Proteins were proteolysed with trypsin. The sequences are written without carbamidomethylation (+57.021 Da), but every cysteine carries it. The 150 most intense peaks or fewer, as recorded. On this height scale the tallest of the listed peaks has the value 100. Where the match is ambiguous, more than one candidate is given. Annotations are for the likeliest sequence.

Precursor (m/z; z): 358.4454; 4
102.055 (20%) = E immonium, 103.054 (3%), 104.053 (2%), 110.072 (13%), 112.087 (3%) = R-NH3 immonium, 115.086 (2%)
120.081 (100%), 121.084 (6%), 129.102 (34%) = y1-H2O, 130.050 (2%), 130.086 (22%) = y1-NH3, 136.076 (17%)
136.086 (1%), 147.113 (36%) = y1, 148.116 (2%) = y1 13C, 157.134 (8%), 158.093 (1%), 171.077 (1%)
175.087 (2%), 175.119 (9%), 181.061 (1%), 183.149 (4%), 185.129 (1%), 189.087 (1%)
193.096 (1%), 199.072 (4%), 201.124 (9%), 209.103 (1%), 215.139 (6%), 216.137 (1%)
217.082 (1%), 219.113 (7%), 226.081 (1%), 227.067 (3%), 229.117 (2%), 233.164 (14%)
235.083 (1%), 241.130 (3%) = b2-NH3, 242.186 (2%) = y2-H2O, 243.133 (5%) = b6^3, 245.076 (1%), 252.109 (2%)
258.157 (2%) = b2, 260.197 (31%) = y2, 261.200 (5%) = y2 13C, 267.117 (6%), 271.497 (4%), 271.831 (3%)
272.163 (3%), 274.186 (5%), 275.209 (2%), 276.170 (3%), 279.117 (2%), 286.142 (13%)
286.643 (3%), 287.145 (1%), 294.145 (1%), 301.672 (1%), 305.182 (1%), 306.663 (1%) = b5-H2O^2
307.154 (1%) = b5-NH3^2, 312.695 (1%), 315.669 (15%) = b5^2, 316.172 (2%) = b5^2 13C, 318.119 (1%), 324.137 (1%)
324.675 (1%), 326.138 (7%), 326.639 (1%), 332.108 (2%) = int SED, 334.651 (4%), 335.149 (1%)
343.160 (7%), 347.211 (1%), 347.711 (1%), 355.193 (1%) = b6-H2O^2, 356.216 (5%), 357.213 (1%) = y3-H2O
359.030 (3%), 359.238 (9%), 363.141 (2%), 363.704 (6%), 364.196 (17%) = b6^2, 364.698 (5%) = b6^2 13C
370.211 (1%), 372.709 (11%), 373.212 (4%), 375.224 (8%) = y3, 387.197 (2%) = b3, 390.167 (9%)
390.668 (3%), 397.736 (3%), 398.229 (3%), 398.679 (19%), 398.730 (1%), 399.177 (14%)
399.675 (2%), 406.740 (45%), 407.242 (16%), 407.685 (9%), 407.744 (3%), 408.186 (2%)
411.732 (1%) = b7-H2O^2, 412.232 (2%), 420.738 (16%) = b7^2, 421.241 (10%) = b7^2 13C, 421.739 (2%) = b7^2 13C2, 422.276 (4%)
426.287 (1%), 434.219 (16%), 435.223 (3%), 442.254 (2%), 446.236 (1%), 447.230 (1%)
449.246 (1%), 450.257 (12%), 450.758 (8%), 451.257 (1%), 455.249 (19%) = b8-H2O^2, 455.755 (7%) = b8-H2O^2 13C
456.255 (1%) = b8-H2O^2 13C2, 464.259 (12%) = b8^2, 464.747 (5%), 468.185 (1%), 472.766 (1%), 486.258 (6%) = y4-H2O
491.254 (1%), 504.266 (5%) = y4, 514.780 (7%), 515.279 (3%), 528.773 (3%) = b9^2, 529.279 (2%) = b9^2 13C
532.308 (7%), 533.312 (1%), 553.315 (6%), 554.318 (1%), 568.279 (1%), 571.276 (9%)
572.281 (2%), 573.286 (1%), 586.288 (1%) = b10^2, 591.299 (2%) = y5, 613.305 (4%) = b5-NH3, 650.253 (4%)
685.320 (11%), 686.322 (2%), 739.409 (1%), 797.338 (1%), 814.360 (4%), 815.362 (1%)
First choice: TRESRPISEDIK
Certainty: secure, 99%
Mods: none
Elemental formula: C59H103N19O22
Calculated mass: 1429.7525 Da
Source protein: DNA gyrase subunit B (gyrB, A0ABD7CCM1)
Position in protein: 303-314